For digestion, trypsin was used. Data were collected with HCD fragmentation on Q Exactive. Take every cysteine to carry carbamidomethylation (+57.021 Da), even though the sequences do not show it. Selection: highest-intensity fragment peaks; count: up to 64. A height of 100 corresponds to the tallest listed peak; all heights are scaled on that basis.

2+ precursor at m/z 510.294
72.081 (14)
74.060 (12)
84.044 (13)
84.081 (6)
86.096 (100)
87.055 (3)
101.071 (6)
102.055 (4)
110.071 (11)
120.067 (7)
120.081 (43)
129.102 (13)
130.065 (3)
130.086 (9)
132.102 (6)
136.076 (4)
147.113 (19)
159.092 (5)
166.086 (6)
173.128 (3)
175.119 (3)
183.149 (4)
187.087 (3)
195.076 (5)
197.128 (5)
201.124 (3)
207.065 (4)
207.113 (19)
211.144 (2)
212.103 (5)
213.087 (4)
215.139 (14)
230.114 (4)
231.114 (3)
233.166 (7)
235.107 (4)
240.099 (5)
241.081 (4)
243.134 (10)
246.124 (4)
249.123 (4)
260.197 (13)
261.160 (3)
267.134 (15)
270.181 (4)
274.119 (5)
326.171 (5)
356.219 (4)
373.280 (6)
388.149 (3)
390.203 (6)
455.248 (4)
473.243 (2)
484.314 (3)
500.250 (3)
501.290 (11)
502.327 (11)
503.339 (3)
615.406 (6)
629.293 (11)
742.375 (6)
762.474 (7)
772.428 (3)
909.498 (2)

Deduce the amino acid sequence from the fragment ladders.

Taking the precursor at m/z 510.294 with its charge of 2+, we get a neutral mass of 1018.573 Da.

y series (read from the C-terminus; start 19.018, water plus a proton):
y1 147.113: +128.095 = K
y2 260.197: +113.084 = L/I
y3 373.280: +113.083 = L/I
y4 502.327: +129.047 = E
y5 615.406: +113.079 = L/I
y6 762.474: +147.068 = F
Last y ion to whole peptide (MH+): 257.11 = a gap that may be A + W, or E + Q (this step gives no order)

Together the steps give [gap 257.11]FLELLK, with each open stretch written as its mass. Read L as L or I.

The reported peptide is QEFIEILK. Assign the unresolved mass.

QE weighs 257.101, for the gap of 257.11.
Its calculated mass is 1018.570 Da, and the precursor gives 1018.573.

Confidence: very strong, 99%
Interpreted peaks:
147.113 → y1
260.197 → y2
373.280 → y3
502.327 → y4
615.406 → y5
762.474 → y6
129.102 → y1-H2O
130.086 → y1-NH3
484.314 → y4-H2O
240.099 → b2-H2O
241.081 → b2-NH3
388.149 → b3-NH3
500.250 → b4-H2O
629.293 → b5-H2O
742.375 → b6-H2O
101.071 → a1
230.114 → a2
501.290 → precursor-H2O^2
215.139 → IE-CO internal
233.166 → FI-CO internal
243.134 → IE internal
261.160 → FI internal
356.219 → IEI internal
390.203 → EFI internal
84.044 → imm E-H2O
84.081 → imm K-NH3
86.096 → imm L/I
102.055 → imm E
120.081 → imm F